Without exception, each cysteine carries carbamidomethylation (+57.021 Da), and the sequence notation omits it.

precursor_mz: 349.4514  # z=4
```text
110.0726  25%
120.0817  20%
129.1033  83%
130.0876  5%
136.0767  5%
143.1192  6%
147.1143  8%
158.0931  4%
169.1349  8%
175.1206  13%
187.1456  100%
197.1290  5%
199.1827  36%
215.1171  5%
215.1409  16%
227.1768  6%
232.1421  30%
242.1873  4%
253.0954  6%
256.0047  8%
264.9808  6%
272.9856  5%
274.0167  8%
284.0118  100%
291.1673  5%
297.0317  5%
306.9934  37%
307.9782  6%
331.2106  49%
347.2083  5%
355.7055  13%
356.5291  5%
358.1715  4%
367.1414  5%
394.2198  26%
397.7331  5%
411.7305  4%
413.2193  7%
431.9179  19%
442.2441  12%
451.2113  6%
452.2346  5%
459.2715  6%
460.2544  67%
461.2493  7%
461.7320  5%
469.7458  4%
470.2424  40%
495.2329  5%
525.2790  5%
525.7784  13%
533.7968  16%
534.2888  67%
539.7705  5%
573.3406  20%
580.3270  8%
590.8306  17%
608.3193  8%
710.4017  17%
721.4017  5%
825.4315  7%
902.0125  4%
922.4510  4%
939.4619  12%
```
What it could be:
1. TLLKNDHIQ(deam)VGR, 99%
Backbone bonds with an ion: 11 of 11
Taxon: Homo sapiens
Residues whose order the peaks leave open: none
Peak annotations: 187.1456 a2, 460.2544 y4, 534.2888 y9(2+), 331.2106 y3, 470.2424 y8(2+), 199.1827 int. LL-CO, 232.1421 y2, 394.2198 y10(3+), 110.0726 imm H, 573.3406 y5, 431.9179 y11(3+), 590.8306 y10(2+), 710.4017 y6, 215.1409 b2, 525.7784 y9-NH3(2+), 355.7055 y6(2+), 175.1206 y1, 939.4619 y8, 442.2441 y4-H2O, 825.4315 y7, 413.2193 y7(2+), 253.0954 int. DH, 459.2715 b8-H2O(2+), 227.1768 int. LL, 525.2790 y9-H2O(2+), 356.5291 y9(3+), 215.1171 y2-NH3, 495.2329 int. KNDH, 461.7320 y8-NH3(2+), 197.1290 b2-H2O, 367.1414 int. NDH, 158.0931 y1-NH3, 922.4510 y8-NH3, 411.7305 b7(2+), 242.1873 int. LK

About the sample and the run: Source species: Homo sapiens. Enzyme used for proteolysis: trypsin. Fragmentation technique: HCD.